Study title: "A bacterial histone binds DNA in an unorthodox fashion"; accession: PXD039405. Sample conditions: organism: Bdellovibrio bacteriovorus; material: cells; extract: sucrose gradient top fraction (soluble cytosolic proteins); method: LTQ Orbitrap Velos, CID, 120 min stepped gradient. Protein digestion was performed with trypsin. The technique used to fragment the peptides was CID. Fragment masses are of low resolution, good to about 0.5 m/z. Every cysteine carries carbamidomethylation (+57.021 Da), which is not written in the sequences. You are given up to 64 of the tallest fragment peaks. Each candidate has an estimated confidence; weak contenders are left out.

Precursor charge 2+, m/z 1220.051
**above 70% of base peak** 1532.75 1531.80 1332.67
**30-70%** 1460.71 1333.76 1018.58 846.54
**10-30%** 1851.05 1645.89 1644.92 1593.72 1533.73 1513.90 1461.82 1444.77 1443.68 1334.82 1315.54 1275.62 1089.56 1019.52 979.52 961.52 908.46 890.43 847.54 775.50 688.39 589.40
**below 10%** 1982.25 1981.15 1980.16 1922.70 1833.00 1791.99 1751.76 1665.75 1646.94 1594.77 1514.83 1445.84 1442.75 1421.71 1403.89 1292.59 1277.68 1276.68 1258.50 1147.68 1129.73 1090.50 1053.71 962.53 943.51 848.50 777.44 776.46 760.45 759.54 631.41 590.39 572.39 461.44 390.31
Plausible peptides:
* GMGASDEFIAQGQEGDASVQAGGTR (confidence 0.99)
PTMs: none
Chemical formula: C98H155N31O40S
Monoisotopic mass: 2438.0768 Da
Explained intensity: 82%
Cleavages seen: 13 of 24
Taxon: Bdellovibrio bacteriovorus
Residues whose order the peaks leave open: G1-E7, G12-Q13, G15-D16, G22-R25
What each peak is:
y4	390.31
y5	461.44
y6	589.40
y7	688.39
y8	775.50
y9	846.54
y11	1018.58
y14	1332.67
y15	1460.71
y16	1531.80
y17	1644.92
y18	1791.99
b9	908.46
b10	979.52
b13	1292.59
b14	1421.71
b16	1593.72
b18	1751.76
b19	1851.05
y6-17	572.39
y10-18	943.51
y12-18	1129.73
y15-18	1442.75
y15-17	1443.68
b8-18	777.44
b9-18	890.43
b11-18	1089.56
b19-18	1833.00
y10 or b10-18	961.52
y13 or b13-17	1275.62
y6+i	590.39
y8+i	776.46
y9+i	847.54
y11+i	1019.52
y14+i	1333.76
y15-17+i	1444.77
y15+i	1461.82
y16+i	1532.75
b16+i	1594.77
y17+i	1645.89